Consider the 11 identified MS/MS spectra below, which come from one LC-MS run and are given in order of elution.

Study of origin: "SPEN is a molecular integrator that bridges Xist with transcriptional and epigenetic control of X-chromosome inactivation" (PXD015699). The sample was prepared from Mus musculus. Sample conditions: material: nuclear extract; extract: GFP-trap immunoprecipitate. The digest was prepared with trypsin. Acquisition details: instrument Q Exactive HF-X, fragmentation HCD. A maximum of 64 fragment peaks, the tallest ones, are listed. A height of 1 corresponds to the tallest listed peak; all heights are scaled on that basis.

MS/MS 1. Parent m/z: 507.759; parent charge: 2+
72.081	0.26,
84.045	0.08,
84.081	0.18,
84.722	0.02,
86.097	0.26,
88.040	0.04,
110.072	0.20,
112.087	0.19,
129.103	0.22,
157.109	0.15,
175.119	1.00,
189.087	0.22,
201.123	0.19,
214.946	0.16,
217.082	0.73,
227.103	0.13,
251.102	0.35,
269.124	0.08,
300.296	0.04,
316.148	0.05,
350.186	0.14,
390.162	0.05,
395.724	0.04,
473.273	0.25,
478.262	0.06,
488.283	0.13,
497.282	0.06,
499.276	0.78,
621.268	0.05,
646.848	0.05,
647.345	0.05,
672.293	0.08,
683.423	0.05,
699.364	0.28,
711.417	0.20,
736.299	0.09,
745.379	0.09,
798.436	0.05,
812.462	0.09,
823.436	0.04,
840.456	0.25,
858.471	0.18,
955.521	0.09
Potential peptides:
1. SEVPEPTQK [very likely]
Calculated mass: 1013.5029 Da; Explained intensity: 32%; Measured neutral mass: 1013.503 Da
Ion assignments:
72.081	0.26 imm(V),
84.045	0.08 imm(E-H2O),
84.081	0.18 imm(K-NH3),
84.722	0.02 n/a,
86.097	0.26 n/a,
88.040	0.04 n/a,
110.072	0.20 n/a,
112.087	0.19 n/a,
129.103	0.22 y1-H2O,
157.109	0.15 n/a,
175.119	1.00 n/a,
189.087	0.22 a2,
201.123	0.19 n/a,
214.946	0.16 n/a,
217.082	0.73 b2,
227.103	0.13 n/a,
251.102	0.35 n/a,
269.124	0.08 n/a,
300.296	0.04 n/a,
316.148	0.05 b3,
350.186	0.14 y6^2+,
390.162	0.05 n/a,
395.724	0.04 n/a,
473.273	0.25 y4,
478.262	0.06 n/a,
488.283	0.13 n/a,
497.282	0.06 n/a,
499.276	0.78 n/a,
621.268	0.05 n/a,
646.848	0.05 n/a,
647.345	0.05 n/a,
672.293	0.08 n/a,
683.423	0.05 n/a,
699.364	0.28 y6,
711.417	0.20 n/a,
736.299	0.09 n/a,
745.379	0.09 n/a,
798.436	0.05 y7,
812.462	0.09 n/a,
823.436	0.04 n/a,
840.456	0.25 n/a,
858.471	0.18 n/a,
955.521	0.09 n/a

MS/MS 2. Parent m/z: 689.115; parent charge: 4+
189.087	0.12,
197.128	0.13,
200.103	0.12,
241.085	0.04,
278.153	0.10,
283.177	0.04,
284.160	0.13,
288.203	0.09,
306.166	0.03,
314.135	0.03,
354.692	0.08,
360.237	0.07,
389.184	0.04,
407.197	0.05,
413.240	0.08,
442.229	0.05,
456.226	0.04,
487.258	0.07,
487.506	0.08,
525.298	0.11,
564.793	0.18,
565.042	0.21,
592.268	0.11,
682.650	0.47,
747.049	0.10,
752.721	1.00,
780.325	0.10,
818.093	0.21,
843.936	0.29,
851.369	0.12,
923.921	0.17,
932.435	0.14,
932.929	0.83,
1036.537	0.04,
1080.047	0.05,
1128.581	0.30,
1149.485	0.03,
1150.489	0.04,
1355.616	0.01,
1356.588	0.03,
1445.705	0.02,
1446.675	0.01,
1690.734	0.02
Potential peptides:
1. TSIPVPSEKQPNQPRPADKEHELR [very likely]
Calculated mass: 2752.4256 Da; Explained intensity: 39%; Measured neutral mass: 2752.431 Da
Ion assignments:
189.087	0.12 b2,
197.128	0.13 n/a,
200.103	0.12 n/a,
241.085	0.04 n/a,
278.153	0.10 n/a,
283.177	0.04 n/a,
284.160	0.13 b3-H2O,
288.203	0.09 y2,
306.166	0.03 n/a,
314.135	0.03 internal-PSE,
354.692	0.08 n/a,
360.237	0.07 n/a,
389.184	0.04 n/a,
407.197	0.05 n/a,
413.240	0.08 n/a,
442.229	0.05 internal-PSEK,
456.226	0.04 n/a,
487.258	0.07 n/a,
487.506	0.08 n/a,
525.298	0.11 n/a,
564.793	0.18 n/a,
565.042	0.21 n/a,
592.268	0.11 n/a,
682.650	0.47 n/a,
747.049	0.10 n/a,
752.721	1.00 y19^3+,
780.325	0.10 n/a,
818.093	0.21 y21^3+,
843.936	0.29 y14^2+,
851.369	0.12 n/a,
923.921	0.17 n/a,
932.435	0.14 n/a,
932.929	0.83 n/a,
1036.537	0.04 y17^2+,
1080.047	0.05 y18^2+,
1128.581	0.30 y19^2+,
1149.485	0.03 n/a,
1150.489	0.04 n/a,
1355.616	0.01 n/a,
1356.588	0.03 n/a,
1445.705	0.02 n/a,
1446.675	0.01 n/a,
1690.734	0.02 n/a

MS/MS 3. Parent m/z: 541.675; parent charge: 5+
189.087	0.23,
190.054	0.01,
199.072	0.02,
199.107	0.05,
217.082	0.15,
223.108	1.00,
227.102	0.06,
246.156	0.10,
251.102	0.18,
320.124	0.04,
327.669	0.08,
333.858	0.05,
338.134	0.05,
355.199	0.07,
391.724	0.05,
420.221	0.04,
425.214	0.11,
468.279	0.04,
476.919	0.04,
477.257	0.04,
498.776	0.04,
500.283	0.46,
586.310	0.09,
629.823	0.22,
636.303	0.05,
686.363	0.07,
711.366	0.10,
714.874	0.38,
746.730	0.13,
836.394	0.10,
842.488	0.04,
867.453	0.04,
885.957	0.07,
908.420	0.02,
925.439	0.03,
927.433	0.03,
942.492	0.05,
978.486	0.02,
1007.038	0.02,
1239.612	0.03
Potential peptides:
1. SYSEPEKINEVGLSGDHRPHPTVR [very likely]
Calculated mass: 2703.3365 Da; Explained intensity: 82%; Measured neutral mass: 2703.339 Da
Ion assignments:
189.087	0.23 internal-SE-CO,
190.054	0.01 n/a,
199.072	0.02 internal-SE-H2O,
199.107	0.05 internal-PT,
217.082	0.15 internal-SE,
223.108	1.00 a2,
227.102	0.06 internal-EP,
246.156	0.10 n/a,
251.102	0.18 b2,
320.124	0.04 b3-H2O,
327.669	0.08 n/a,
333.858	0.05 y8^3+,
338.134	0.05 b3,
355.199	0.07 internal-PEK,
391.724	0.05 n/a,
420.221	0.04 y11^3+,
425.214	0.11 n/a,
468.279	0.04 internal-PEKI,
476.919	0.04 y13^3+,
477.257	0.04 y13^3+ iso1,
498.776	0.04 n/a,
500.283	0.46 y8^2+,
586.310	0.09 y10^2+,
629.823	0.22 y11^2+,
636.303	0.05 n/a,
686.363	0.07 y12^2+,
711.366	0.10 internal-PEKINE,
714.874	0.38 y13^2+,
746.730	0.13 y20^3+,
836.394	0.10 n/a,
842.488	0.04 n/a,
867.453	0.04 n/a,
885.957	0.07 y16^2+,
908.420	0.02 n/a,
925.439	0.03 n/a,
927.433	0.03 n/a,
942.492	0.05 y17^2+,
978.486	0.02 n/a,
1007.038	0.02 n/a,
1239.612	0.03 n/a

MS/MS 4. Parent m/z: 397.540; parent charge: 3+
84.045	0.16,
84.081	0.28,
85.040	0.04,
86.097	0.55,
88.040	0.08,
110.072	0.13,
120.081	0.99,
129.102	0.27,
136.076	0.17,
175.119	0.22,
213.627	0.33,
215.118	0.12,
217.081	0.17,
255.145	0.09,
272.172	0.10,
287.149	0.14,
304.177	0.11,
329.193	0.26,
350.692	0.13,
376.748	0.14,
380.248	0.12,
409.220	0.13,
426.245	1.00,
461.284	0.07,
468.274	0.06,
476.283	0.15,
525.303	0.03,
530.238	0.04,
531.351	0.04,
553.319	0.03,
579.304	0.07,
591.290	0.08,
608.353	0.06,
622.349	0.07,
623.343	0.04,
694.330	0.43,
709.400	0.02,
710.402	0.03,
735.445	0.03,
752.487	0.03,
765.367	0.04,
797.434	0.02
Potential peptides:
1. FRFQDAPGPR [near certain]
Calculated mass: 1189.5992 Da; Explained intensity: 59%; Measured neutral mass: 1189.598 Da
Ion assignments:
84.045	0.16 imm(Q-NH3),
84.081	0.28 n/a,
85.040	0.04 n/a,
86.097	0.55 n/a,
88.040	0.08 imm(D),
110.072	0.13 n/a,
120.081	0.99 imm(F),
129.102	0.27 n/a,
136.076	0.17 n/a,
175.119	0.22 y1,
213.627	0.33 y4^2+,
215.118	0.12 n/a,
217.081	0.17 n/a,
255.145	0.09 y2-NH3,
272.172	0.10 y2,
287.149	0.14 b2-NH3,
304.177	0.11 b2,
329.193	0.26 y3,
350.692	0.13 n/a,
376.748	0.14 n/a,
380.248	0.12 n/a,
409.220	0.13 y4-NH3,
426.245	1.00 y4,
461.284	0.07 n/a,
468.274	0.06 n/a,
476.283	0.15 n/a,
525.303	0.03 n/a,
530.238	0.04 n/a,
531.351	0.04 n/a,
553.319	0.03 n/a,
579.304	0.07 b4,
591.290	0.08 n/a,
608.353	0.06 n/a,
622.349	0.07 n/a,
623.343	0.04 n/a,
694.330	0.43 b5,
709.400	0.02 n/a,
710.402	0.03 n/a,
735.445	0.03 n/a,
752.487	0.03 n/a,
765.367	0.04 b6,
797.434	0.02 n/a

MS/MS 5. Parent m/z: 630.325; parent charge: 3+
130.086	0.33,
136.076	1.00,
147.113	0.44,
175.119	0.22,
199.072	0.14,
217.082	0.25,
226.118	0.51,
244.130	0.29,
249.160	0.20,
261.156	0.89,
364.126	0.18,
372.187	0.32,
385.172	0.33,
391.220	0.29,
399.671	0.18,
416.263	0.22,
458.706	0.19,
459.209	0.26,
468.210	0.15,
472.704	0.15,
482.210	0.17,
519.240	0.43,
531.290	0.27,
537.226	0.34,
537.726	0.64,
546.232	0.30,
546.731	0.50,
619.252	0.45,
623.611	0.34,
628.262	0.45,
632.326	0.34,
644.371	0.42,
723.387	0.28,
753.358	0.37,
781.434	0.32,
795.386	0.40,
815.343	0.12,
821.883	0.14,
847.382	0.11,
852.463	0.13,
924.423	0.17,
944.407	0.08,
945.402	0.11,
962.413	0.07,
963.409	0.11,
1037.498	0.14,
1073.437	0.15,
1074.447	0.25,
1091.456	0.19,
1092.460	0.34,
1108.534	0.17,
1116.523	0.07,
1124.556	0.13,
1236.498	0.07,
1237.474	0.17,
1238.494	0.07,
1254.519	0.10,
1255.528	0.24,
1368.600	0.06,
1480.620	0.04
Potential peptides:
1. TDAGVHALSNAAHLDIQR [very likely]
Calculated mass: 1887.9551 Da; Explained intensity: 18%; Measured neutral mass: 1887.953 Da
Ion assignments:
130.086	0.33 n/a,
136.076	1.00 n/a,
147.113	0.44 n/a,
175.119	0.22 y1,
199.072	0.14 b2-H2O,
217.082	0.25 b2,
226.118	0.51 n/a,
244.130	0.29 n/a,
249.160	0.20 n/a,
261.156	0.89 n/a,
364.126	0.18 n/a,
372.187	0.32 n/a,
385.172	0.33 n/a,
391.220	0.29 y6^2+,
399.671	0.18 n/a,
416.263	0.22 y3,
458.706	0.19 n/a,
459.209	0.26 n/a,
468.210	0.15 n/a,
472.704	0.15 n/a,
482.210	0.17 n/a,
519.240	0.43 n/a,
531.290	0.27 y4,
537.226	0.34 n/a,
537.726	0.64 n/a,
546.232	0.30 n/a,
546.731	0.50 n/a,
619.252	0.45 n/a,
623.611	0.34 n/a,
628.262	0.45 n/a,
632.326	0.34 n/a,
644.371	0.42 y5,
723.387	0.28 y13^2+,
753.358	0.37 n/a,
781.434	0.32 y6,
795.386	0.40 n/a,
815.343	0.12 n/a,
821.883	0.14 n/a,
847.382	0.11 n/a,
852.463	0.13 y7,
924.423	0.17 n/a,
944.407	0.08 n/a,
945.402	0.11 n/a,
962.413	0.07 n/a,
963.409	0.11 n/a,
1037.498	0.14 b11,
1073.437	0.15 n/a,
1074.447	0.25 n/a,
1091.456	0.19 n/a,
1092.460	0.34 n/a,
1108.534	0.17 b12,
1116.523	0.07 n/a,
1124.556	0.13 n/a,
1236.498	0.07 n/a,
1237.474	0.17 n/a,
1238.494	0.07 n/a,
1254.519	0.10 n/a,
1255.528	0.24 n/a,
1368.600	0.06 n/a,
1480.620	0.04 n/a

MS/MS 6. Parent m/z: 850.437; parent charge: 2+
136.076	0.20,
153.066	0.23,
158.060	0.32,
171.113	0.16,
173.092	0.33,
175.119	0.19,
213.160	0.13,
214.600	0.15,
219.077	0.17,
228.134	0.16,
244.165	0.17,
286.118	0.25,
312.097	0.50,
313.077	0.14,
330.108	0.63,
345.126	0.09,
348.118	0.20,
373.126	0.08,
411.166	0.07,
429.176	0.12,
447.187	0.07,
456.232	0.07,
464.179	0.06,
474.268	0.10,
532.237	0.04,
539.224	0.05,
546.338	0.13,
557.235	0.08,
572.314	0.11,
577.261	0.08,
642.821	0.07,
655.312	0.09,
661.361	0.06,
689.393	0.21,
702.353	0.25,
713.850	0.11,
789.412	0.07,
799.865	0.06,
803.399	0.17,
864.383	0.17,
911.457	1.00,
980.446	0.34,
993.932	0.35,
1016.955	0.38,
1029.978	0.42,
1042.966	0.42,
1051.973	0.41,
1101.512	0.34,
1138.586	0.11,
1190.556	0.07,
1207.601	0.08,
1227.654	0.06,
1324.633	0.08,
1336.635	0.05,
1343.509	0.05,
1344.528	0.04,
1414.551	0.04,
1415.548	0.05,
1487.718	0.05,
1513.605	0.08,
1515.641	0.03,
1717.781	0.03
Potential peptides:
1. VLYGENLPPQDAEVR [very likely]
Calculated mass: 1698.8577 Da; Explained intensity: 18%; Measured neutral mass: 1698.859 Da
Ion assignments:
136.076	0.20 imm(Y),
153.066	0.23 n/a,
158.060	0.32 n/a,
171.113	0.16 n/a,
173.092	0.33 n/a,
175.119	0.19 y1,
213.160	0.13 b2,
214.600	0.15 n/a,
219.077	0.17 n/a,
228.134	0.16 n/a,
244.165	0.17 n/a,
286.118	0.25 n/a,
312.097	0.50 n/a,
313.077	0.14 n/a,
330.108	0.63 n/a,
345.126	0.09 n/a,
348.118	0.20 n/a,
373.126	0.08 n/a,
411.166	0.07 n/a,
429.176	0.12 n/a,
447.187	0.07 n/a,
456.232	0.07 y8^2+,
464.179	0.06 n/a,
474.268	0.10 y4,
532.237	0.04 n/a,
539.224	0.05 n/a,
546.338	0.13 n/a,
557.235	0.08 n/a,
572.314	0.11 n/a,
577.261	0.08 n/a,
642.821	0.07 n/a,
655.312	0.09 n/a,
661.361	0.06 n/a,
689.393	0.21 n/a,
702.353	0.25 n/a,
713.850	0.11 n/a,
789.412	0.07 b7,
799.865	0.06 n/a,
803.399	0.17 n/a,
864.383	0.17 n/a,
911.457	1.00 y8,
980.446	0.34 n/a,
993.932	0.35 n/a,
1016.955	0.38 n/a,
1029.978	0.42 n/a,
1042.966	0.42 n/a,
1051.973	0.41 n/a,
1101.512	0.34 n/a,
1138.586	0.11 y10,
1190.556	0.07 n/a,
1207.601	0.08 n/a,
1227.654	0.06 n/a,
1324.633	0.08 n/a,
1336.635	0.05 n/a,
1343.509	0.05 n/a,
1344.528	0.04 n/a,
1414.551	0.04 n/a,
1415.548	0.05 n/a,
1487.718	0.05 y13,
1513.605	0.08 n/a,
1515.641	0.03 n/a,
1717.781	0.03 n/a

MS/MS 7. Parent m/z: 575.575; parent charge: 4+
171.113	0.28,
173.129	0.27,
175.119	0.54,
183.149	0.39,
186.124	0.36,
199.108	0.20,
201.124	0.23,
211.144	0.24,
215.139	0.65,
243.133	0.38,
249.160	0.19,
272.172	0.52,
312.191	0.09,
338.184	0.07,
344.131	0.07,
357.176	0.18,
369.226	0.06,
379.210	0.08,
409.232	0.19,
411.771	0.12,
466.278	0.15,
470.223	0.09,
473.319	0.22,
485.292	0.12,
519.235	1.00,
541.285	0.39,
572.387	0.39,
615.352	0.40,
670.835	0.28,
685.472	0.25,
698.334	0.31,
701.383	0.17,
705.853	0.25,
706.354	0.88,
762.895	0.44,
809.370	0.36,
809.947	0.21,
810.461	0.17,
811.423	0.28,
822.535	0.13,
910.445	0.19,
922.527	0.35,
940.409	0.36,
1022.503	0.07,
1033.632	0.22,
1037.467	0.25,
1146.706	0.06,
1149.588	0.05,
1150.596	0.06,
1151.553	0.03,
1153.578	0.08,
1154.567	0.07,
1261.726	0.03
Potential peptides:
1. LENVPKEDLDLPNHLVGLKR [near certain]
Calculated mass: 2298.2696 Da; Explained intensity: 34%; Measured neutral mass: 2298.271 Da
Ion assignments:
171.113	0.28 n/a,
173.129	0.27 n/a,
175.119	0.54 y1,
183.149	0.39 n/a,
186.124	0.36 n/a,
199.108	0.20 n/a,
201.124	0.23 n/a,
211.144	0.24 n/a,
215.139	0.65 a2,
243.133	0.38 b2,
249.160	0.19 n/a,
272.172	0.52 n/a,
312.191	0.09 n/a,
338.184	0.07 n/a,
344.131	0.07 n/a,
357.176	0.18 b3,
369.226	0.06 n/a,
379.210	0.08 n/a,
409.232	0.19 n/a,
411.771	0.12 y7^2+,
466.278	0.15 n/a,
470.223	0.09 internal-PKED,
473.319	0.22 y4,
485.292	0.12 n/a,
519.235	1.00 n/a,
541.285	0.39 n/a,
572.387	0.39 y5,
615.352	0.40 y16^3+,
670.835	0.28 n/a,
685.472	0.25 y6,
698.334	0.31 internal-PKEDLD,
701.383	0.17 n/a,
705.853	0.25 n/a,
706.354	0.88 n/a,
762.895	0.44 n/a,
809.370	0.36 n/a,
809.947	0.21 y14^2+,
810.461	0.17 n/a,
811.423	0.28 n/a,
822.535	0.13 y7,
910.445	0.19 n/a,
922.527	0.35 y16^2+,
940.409	0.36 n/a,
1022.503	0.07 n/a,
1033.632	0.22 y9,
1037.467	0.25 n/a,
1146.706	0.06 y10,
1149.588	0.05 n/a,
1150.596	0.06 n/a,
1151.553	0.03 n/a,
1153.578	0.08 b10,
1154.567	0.07 n/a,
1261.726	0.03 y11

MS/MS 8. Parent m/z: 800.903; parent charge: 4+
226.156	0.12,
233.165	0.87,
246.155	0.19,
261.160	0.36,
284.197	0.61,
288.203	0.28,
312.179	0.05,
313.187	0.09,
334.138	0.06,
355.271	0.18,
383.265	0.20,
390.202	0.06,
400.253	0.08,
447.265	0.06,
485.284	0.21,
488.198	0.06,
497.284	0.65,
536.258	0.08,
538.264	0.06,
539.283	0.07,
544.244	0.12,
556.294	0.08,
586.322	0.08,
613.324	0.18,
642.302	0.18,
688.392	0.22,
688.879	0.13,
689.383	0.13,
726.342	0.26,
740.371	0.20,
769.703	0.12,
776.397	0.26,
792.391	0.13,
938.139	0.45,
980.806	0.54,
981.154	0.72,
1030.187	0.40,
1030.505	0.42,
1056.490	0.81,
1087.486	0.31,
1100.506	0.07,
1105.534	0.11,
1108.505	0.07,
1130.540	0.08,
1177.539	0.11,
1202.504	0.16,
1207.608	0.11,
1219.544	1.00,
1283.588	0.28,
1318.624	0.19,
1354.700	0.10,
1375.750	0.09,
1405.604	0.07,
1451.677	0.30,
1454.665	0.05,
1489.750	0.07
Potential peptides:
1. IFEGVLESHAKPESPKPAPDWGSQGPFHR [very likely]
Calculated mass: 3199.5839 Da; Explained intensity: 27%; Measured neutral mass: 3199.583 Da
Ion assignments:
226.156	0.12 n/a,
233.165	0.87 a2,
246.155	0.19 n/a,
261.160	0.36 b2,
284.197	0.61 n/a,
288.203	0.28 n/a,
312.179	0.05 y2,
313.187	0.09 internal-SPK,
334.138	0.06 internal-FEG,
355.271	0.18 n/a,
383.265	0.20 n/a,
390.202	0.06 b3,
400.253	0.08 n/a,
447.265	0.06 n/a,
485.284	0.21 n/a,
488.198	0.06 n/a,
497.284	0.65 n/a,
536.258	0.08 y9^2+,
538.264	0.06 n/a,
539.283	0.07 y4-NH3,
544.244	0.12 n/a,
556.294	0.08 y4,
586.322	0.08 n/a,
613.324	0.18 y5,
642.302	0.18 y11^2+,
688.392	0.22 n/a,
688.879	0.13 n/a,
689.383	0.13 n/a,
726.342	0.26 y13^2+,
740.371	0.20 n/a,
769.703	0.12 n/a,
776.397	0.26 n/a,
792.391	0.13 n/a,
938.139	0.45 n/a,
980.806	0.54 y27^3+,
981.154	0.72 n/a,
1030.187	0.40 n/a,
1030.505	0.42 n/a,
1056.490	0.81 n/a,
1087.486	0.31 n/a,
1100.506	0.07 n/a,
1105.534	0.11 n/a,
1108.505	0.07 n/a,
1130.540	0.08 n/a,
1177.539	0.11 n/a,
1202.504	0.16 n/a,
1207.608	0.11 n/a,
1219.544	1.00 n/a,
1283.588	0.28 y11,
1318.624	0.19 n/a,
1354.700	0.10 n/a,
1375.750	0.09 n/a,
1405.604	0.07 n/a,
1451.677	0.30 y13,
1454.665	0.05 n/a,
1489.750	0.07 n/a

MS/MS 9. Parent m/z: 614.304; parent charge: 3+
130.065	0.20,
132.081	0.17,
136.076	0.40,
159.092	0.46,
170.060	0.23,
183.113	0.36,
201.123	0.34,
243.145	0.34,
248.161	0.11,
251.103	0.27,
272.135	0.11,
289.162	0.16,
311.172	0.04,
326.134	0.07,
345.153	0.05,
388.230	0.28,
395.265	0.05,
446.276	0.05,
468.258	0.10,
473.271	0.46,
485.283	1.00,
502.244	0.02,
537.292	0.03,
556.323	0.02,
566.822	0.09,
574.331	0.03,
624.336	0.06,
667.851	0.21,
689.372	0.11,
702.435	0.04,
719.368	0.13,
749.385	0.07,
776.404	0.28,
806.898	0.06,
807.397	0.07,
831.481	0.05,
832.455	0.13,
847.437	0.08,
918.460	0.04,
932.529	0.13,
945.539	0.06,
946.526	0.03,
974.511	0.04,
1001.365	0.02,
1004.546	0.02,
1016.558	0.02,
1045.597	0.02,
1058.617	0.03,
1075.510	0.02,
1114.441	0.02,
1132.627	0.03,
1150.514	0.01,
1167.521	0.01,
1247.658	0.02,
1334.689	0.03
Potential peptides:
1. EVDYSDSLTEKQWLK [near certain]
Calculated mass: 1839.8891 Da; Explained intensity: 32%; Measured neutral mass: 1839.890 Da
Ion assignments:
130.065	0.20 n/a,
132.081	0.17 n/a,
136.076	0.40 imm(Y),
159.092	0.46 imm(W),
170.060	0.23 n/a,
183.113	0.36 n/a,
201.123	0.34 a2,
243.145	0.34 n/a,
248.161	0.11 n/a,
251.103	0.27 n/a,
272.135	0.11 n/a,
289.162	0.16 n/a,
311.172	0.04 n/a,
326.134	0.07 b3-H2O,
345.153	0.05 n/a,
388.230	0.28 n/a,
395.265	0.05 n/a,
446.276	0.05 y3,
468.258	0.10 n/a,
473.271	0.46 n/a,
485.283	1.00 n/a,
502.244	0.02 n/a,
537.292	0.03 n/a,
556.323	0.02 y4-H2O,
566.822	0.09 y9^2+,
574.331	0.03 y4,
624.336	0.06 y10^2+,
667.851	0.21 y11^2+,
689.372	0.11 n/a,
702.435	0.04 y5,
719.368	0.13 n/a,
749.385	0.07 y12^2+,
776.404	0.28 n/a,
806.898	0.06 y13^2+,
807.397	0.07 y13^2+ iso1,
831.481	0.05 y6,
832.455	0.13 n/a,
847.437	0.08 y14-H2O^2+,
918.460	0.04 n/a,
932.529	0.13 y7,
945.539	0.06 n/a,
946.526	0.03 n/a,
974.511	0.04 n/a,
1001.365	0.02 n/a,
1004.546	0.02 n/a,
1016.558	0.02 n/a,
1045.597	0.02 y8,
1058.617	0.03 n/a,
1075.510	0.02 n/a,
1114.441	0.02 n/a,
1132.627	0.03 y9,
1150.514	0.01 n/a,
1167.521	0.01 n/a,
1247.658	0.02 y10,
1334.689	0.03 y11
Probable co-eluting peptide: APILIATDVASR/2 at m/z 613.86, with b4 = 395.265, y7 = 719.368, y8 = 832.455, y9 = 945.539, y10 = 1058.617

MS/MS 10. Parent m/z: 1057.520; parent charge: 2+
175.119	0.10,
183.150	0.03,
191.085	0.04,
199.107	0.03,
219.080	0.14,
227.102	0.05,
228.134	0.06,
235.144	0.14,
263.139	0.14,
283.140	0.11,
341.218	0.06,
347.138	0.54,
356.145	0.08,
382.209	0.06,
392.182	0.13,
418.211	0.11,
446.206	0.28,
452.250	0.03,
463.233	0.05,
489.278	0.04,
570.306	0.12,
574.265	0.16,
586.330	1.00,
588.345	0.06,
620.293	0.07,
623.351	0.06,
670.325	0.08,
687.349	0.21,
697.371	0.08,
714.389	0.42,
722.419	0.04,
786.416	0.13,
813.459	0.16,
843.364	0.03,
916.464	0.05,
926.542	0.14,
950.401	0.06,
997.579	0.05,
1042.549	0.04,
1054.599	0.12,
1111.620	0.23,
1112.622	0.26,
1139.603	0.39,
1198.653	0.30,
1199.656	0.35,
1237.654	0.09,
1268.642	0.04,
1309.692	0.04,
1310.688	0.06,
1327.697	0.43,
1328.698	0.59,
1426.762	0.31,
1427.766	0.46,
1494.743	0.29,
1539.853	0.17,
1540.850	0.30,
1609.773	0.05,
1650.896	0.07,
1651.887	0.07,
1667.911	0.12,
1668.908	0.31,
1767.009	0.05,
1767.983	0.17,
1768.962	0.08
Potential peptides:
1. YVELDPEEPPSLEELQAR [very likely]
Calculated mass: 2113.0215 Da; Explained intensity: 14%; Measured neutral mass: 2113.025 Da
Ion assignments:
175.119	0.10 y1,
183.150	0.03 n/a,
191.085	0.04 n/a,
199.107	0.03 n/a,
219.080	0.14 n/a,
227.102	0.05 n/a,
228.134	0.06 n/a,
235.144	0.14 a2,
263.139	0.14 b2,
283.140	0.11 n/a,
341.218	0.06 n/a,
347.138	0.54 n/a,
356.145	0.08 n/a,
382.209	0.06 n/a,
392.182	0.13 b3,
418.211	0.11 n/a,
446.206	0.28 n/a,
452.250	0.03 n/a,
463.233	0.05 n/a,
489.278	0.04 n/a,
570.306	0.12 y10^2+,
574.265	0.16 n/a,
586.330	1.00 n/a,
588.345	0.06 n/a,
620.293	0.07 b5,
623.351	0.06 n/a,
670.325	0.08 n/a,
687.349	0.21 n/a,
697.371	0.08 n/a,
714.389	0.42 n/a,
722.419	0.04 n/a,
786.416	0.13 n/a,
813.459	0.16 n/a,
843.364	0.03 n/a,
916.464	0.05 n/a,
926.542	0.14 n/a,
950.401	0.06 n/a,
997.579	0.05 n/a,
1042.549	0.04 y9,
1054.599	0.12 n/a,
1111.620	0.23 n/a,
1112.622	0.26 n/a,
1139.603	0.39 y10,
1198.653	0.30 n/a,
1199.656	0.35 n/a,
1237.654	0.09 n/a,
1268.642	0.04 y11,
1309.692	0.04 n/a,
1310.688	0.06 n/a,
1327.697	0.43 n/a,
1328.698	0.59 n/a,
1426.762	0.31 n/a,
1427.766	0.46 n/a,
1494.743	0.29 y13,
1539.853	0.17 n/a,
1540.850	0.30 n/a,
1609.773	0.05 y14,
1650.896	0.07 n/a,
1651.887	0.07 n/a,
1667.911	0.12 n/a,
1668.908	0.31 n/a,
1767.009	0.05 n/a,
1767.983	0.17 n/a,
1768.962	0.08 n/a

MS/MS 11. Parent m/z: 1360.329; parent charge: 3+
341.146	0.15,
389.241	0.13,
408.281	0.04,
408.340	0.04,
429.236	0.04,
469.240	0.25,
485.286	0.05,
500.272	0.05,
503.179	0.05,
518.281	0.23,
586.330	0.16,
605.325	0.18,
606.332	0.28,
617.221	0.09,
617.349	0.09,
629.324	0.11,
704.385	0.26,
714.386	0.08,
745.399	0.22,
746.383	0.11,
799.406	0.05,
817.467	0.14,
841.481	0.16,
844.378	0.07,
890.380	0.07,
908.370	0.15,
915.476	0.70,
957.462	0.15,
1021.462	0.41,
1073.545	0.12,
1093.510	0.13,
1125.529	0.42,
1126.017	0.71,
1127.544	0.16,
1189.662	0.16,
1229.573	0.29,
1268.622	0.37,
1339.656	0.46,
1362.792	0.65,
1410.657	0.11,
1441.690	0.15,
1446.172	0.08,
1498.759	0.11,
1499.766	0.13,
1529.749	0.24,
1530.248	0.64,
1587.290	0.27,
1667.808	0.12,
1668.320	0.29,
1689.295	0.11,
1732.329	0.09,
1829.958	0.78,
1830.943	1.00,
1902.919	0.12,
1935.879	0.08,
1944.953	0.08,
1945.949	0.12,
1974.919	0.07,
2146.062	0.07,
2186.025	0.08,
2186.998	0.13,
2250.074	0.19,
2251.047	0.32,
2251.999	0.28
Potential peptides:
1. M[Oxidation]EPENKYLPELMAEKDSLDPSFTHAMQLLSVEIEK [very likely]
Calculated mass: 4077.9625 Da; Explained intensity: 48%; Measured neutral mass: 4077.965 Da
Ion assignments:
341.146	0.15 internal-PEN,
389.241	0.13 y3,
408.281	0.04 n/a,
408.340	0.04 n/a,
429.236	0.04 internal-LSVE,
469.240	0.25 internal-PENK,
485.286	0.05 n/a,
500.272	0.05 y4-H2O,
503.179	0.05 b4,
518.281	0.23 y4,
586.330	0.16 y10-H2O^2+,
605.325	0.18 n/a,
606.332	0.28 n/a,
617.221	0.09 b5,
617.349	0.09 y5,
629.324	0.11 n/a,
704.385	0.26 y6,
714.386	0.08 n/a,
745.399	0.22 n/a,
746.383	0.11 n/a,
799.406	0.05 n/a,
817.467	0.14 y7,
841.481	0.16 n/a,
844.378	0.07 b7-CH4SO,
890.380	0.07 b7-H2O,
908.370	0.15 b7,
915.476	0.70 y16^2+,
957.462	0.15 b8-CH4SO,
1021.462	0.41 b8,
1073.545	0.12 n/a,
1093.510	0.13 n/a,
1125.529	0.42 b19^2+,
1126.017	0.71 n/a,
1127.544	0.16 n/a,
1189.662	0.16 y10,
1229.573	0.29 b10-H2O,
1268.622	0.37 n/a,
1339.656	0.46 n/a,
1362.792	0.65 n/a,
1410.657	0.11 n/a,
1441.690	0.15 n/a,
1446.172	0.08 n/a,
1498.759	0.11 n/a,
1499.766	0.13 n/a,
1529.749	0.24 y27^2+,
1530.248	0.64 y27^2+ iso1,
1587.290	0.27 n/a,
1667.808	0.12 y29^2+,
1668.320	0.29 y29^2+ iso1,
1689.295	0.11 n/a,
1732.329	0.09 n/a,
1829.958	0.78 y16,
1830.943	1.00 n/a,
1902.919	0.12 n/a,
1935.879	0.08 n/a,
1944.953	0.08 y17,
1945.949	0.12 y17 iso1,
1974.919	0.07 n/a,
2146.062	0.07 n/a,
2186.025	0.08 b19-CH4SO,
2186.998	0.13 n/a,
2250.074	0.19 b19,
2251.047	0.32 n/a,
2251.999	0.28 n/a